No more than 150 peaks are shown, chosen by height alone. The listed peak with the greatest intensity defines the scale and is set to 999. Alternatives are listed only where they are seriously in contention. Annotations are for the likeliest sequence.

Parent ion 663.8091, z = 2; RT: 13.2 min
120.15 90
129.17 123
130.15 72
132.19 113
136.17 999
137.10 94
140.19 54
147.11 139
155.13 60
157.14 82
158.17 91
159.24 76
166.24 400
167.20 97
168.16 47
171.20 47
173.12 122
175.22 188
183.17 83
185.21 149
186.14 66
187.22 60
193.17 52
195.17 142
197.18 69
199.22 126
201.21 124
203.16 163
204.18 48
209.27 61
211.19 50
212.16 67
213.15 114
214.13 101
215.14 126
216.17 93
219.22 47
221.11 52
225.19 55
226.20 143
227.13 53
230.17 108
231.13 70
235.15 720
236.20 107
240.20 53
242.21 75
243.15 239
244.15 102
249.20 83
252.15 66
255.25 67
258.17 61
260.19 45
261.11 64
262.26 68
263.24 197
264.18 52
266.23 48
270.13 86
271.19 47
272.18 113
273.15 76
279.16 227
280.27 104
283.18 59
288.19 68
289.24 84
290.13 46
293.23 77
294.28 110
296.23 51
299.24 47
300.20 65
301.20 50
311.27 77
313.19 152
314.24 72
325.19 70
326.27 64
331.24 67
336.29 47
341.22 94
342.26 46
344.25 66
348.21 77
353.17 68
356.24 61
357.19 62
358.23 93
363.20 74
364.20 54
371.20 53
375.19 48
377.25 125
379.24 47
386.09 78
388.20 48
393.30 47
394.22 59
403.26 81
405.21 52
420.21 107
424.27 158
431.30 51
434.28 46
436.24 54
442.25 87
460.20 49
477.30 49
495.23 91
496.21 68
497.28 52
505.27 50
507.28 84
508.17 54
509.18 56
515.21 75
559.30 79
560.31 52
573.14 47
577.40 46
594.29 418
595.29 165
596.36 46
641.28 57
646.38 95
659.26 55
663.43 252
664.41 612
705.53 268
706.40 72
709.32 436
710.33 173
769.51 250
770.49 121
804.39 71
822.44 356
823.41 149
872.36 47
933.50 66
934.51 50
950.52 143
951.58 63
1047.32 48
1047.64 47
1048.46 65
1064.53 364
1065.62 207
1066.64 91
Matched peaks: 157.14 = y1-H2O; 158.17 = y1-NH3; 175.22 = y1; 235.15 = a2; 263.24 = b2; 272.18 = y2-NH3; 289.24 = y2; 377.25 = b3; 403.26 = y3-NH3; 420.21 = y3; 477.30 = a4; 505.27 = b4; 507.28 = y4; 594.29 = y5; 595.29 = y5+i; 709.32 = y6; 710.33 = y6+i; 804.39 = y7-H2O; 822.44 = y7; 823.41 = y7+i; 933.50 = y8-NH3; 950.52 = y8; 951.58 = y8+i; 1064.53 = y9; 1065.62 = y9+i
Potential peptides:
1. YVNQLDSSMNR, 99%
Modified residues: none
Chemical formula: C54H87N17O20S
Calculated monoisotopic mass: 1325.6034 Da
Bond coverage: 9 of 10
Protein's organism: Apis mellifera
Termini: one end was not made by the enzyme
Order not fixed by the main ion series: Y1-V2

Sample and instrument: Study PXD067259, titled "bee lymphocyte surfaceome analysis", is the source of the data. The sample comes from Apis mellifera. Protein cleavage by trypsin. Data were collected with HCD fragmentation on Orbitrap Exploris 240. Fragment tolerance: 0.5 m/z.